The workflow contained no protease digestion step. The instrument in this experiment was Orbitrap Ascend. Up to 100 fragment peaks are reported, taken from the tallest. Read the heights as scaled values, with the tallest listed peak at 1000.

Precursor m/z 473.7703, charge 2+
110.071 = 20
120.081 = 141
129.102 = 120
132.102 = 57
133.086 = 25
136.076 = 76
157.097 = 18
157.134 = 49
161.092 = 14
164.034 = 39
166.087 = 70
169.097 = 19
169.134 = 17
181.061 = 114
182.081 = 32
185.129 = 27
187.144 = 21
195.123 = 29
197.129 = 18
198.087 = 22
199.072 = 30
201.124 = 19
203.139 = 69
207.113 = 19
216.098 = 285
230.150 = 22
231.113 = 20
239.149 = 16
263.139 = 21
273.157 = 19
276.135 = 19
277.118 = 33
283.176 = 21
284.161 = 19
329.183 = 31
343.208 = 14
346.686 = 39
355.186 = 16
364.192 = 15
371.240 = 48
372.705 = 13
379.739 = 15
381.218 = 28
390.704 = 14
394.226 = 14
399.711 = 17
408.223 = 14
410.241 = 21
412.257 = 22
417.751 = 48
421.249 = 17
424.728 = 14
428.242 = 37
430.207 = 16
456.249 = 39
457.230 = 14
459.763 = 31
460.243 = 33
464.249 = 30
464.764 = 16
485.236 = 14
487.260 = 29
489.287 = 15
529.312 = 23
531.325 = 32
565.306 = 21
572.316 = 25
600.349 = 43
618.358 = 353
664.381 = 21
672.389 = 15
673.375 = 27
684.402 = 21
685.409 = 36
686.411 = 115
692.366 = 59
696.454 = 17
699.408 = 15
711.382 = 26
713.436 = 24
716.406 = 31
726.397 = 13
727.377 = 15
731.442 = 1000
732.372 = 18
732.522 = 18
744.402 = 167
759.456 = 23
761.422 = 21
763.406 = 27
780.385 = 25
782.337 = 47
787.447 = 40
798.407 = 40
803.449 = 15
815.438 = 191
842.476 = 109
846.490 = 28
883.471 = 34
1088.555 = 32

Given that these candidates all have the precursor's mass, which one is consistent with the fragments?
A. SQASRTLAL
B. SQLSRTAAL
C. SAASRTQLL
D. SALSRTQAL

B, peptide SQLSRTAAL. Per candidate, the matched b and y ions number 8 for A, 12 for B, 3 for C and 6 for D.

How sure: almost certain, 99%
Fragment matches:
132.102,y1
185.129,y2-H2O
198.087,b2-H2O
199.072,b2-NH3
201.124,internal LS
203.139,y2
216.098,b2
329.183,b3
364.192,b7-NH3 2+
372.705,b7 2+
399.711,b8-NH3 2+
408.223,b8 2+
421.249,y8-H2O 2+
464.764,parent-H2O 2+
531.325,y5
572.316,b5
600.349,y6-H2O
618.358,y6
713.436,y7-H2O
716.406,a7
726.397,b7-H2O
727.377,b7-NH3
731.442,y7
744.402,b7
787.447,a8
798.407,b8-NH3
815.438,b8
842.476,y8-NH3